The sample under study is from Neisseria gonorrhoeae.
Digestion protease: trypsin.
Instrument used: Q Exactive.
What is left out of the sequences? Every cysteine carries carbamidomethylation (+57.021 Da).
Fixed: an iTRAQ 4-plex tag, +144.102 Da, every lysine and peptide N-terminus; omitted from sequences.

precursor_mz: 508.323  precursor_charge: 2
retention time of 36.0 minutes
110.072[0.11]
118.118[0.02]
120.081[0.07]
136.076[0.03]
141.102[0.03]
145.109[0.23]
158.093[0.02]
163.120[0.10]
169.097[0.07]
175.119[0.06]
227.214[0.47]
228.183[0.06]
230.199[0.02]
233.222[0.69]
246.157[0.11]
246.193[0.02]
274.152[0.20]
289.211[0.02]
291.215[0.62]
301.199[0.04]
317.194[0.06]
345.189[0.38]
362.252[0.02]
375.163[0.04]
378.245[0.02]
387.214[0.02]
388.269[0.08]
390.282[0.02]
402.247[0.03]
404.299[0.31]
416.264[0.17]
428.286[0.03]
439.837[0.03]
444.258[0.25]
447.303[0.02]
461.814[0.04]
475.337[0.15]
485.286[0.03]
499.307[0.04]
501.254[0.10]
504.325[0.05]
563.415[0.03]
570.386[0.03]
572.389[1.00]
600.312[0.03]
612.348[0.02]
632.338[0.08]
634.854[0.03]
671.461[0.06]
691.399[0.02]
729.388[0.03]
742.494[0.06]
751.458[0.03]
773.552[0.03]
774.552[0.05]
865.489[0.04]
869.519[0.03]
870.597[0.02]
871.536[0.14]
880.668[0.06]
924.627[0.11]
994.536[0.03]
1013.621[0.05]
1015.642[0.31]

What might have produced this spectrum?
EAVPALK (99%)

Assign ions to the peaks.
141.102,internal-PA-CO
145.109,whole tag
169.097,internal-PA
246.157,a(1)
274.152,b(1)
291.215,y(1)
317.194,a(2)
345.189,b(2)
404.299,y(2)
416.264,a(3)
444.258,b(3)
475.337,y(3)
572.389,y(4)
612.348,b(5)
671.461,y(5)
742.494,y(6)
1015.642,precursor

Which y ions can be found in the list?
y1, y2, y3, y4, y5 and y6.